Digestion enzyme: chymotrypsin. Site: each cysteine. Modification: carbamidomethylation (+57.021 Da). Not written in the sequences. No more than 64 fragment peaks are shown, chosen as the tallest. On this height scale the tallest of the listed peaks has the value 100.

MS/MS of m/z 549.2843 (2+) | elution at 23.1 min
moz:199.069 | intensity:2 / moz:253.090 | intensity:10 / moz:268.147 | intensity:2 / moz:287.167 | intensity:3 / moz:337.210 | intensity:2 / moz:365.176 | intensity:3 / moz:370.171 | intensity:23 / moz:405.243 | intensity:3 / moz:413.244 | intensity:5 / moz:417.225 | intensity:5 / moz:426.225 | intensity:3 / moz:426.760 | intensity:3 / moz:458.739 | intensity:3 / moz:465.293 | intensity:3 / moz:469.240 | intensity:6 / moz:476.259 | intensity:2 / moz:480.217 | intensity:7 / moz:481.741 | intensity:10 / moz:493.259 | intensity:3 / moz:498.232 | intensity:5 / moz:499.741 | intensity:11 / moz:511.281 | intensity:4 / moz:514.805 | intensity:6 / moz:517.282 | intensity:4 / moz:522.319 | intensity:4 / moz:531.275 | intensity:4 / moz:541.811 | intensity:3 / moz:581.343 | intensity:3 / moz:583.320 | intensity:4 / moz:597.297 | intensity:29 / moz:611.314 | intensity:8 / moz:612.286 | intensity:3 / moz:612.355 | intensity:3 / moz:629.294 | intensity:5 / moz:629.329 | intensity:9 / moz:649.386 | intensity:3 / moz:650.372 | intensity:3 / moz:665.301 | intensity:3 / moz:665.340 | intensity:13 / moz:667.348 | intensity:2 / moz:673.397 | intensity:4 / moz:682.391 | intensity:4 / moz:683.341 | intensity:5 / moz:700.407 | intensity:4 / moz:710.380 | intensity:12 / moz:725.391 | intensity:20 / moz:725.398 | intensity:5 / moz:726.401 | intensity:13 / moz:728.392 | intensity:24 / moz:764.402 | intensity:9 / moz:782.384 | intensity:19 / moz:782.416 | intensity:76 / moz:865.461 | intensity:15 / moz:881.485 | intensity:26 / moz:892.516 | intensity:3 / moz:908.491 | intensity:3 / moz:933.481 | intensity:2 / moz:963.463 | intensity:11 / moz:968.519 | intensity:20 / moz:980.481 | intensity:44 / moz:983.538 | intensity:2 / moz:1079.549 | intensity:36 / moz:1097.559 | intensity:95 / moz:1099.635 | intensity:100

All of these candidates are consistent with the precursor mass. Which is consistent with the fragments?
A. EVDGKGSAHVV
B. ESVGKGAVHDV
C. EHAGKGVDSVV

(B)

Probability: 99%
Identified fragments: b2-H2O = 199.069, y3 = 370.171, y4 = 469.240, b10-H2O^2 = 481.741, y6 = 597.297, b7-H2O = 611.314, b7 = 629.329, b8-H2O = 710.380, y7 = 725.391, y7+i = 726.401, b8 = 728.392, y8-H2O = 764.402, y8 = 782.416, b9 = 865.461, y9 = 881.485, b10-NH3 = 963.463, y10 = 968.519, b10 = 980.481, p = 1097.559